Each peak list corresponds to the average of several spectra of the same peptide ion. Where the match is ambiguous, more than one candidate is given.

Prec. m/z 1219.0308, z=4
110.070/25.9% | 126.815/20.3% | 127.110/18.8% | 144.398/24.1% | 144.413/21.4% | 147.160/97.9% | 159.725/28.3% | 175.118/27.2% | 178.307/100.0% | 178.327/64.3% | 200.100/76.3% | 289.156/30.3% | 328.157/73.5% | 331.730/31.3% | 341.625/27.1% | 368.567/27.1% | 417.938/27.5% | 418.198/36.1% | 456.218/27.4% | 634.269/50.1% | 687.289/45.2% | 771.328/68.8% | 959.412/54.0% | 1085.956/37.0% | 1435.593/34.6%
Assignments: y1 (175.118), y2 (289.156), y3 (418.198), y5 (634.269), y6 (771.328), y8 (959.412), y11++ (687.289), y18++ (1085.956), y24++ (1435.593), b2 (200.100), b3 (328.157), imm(H) (110.070)
Hits: {"AQQLGITPEQM[Oxidation]IGEM[Oxidation]SQEHQTDFAGFN[Deamidated]ISYDNYHSTHSEENR": "favoured", "AQQLGITPEQM[Oxidation]IGEM[Oxidation]SQEHQTDFAGFNISYDN[Deamidated]YHSTHSEENR": "outside chance"}
Source protein: Methionine--tRNA ligase (metG, P00959)
Protein positions: 63-104

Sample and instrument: Sample: Escherichia coli. Note that fragmentation was by HCD.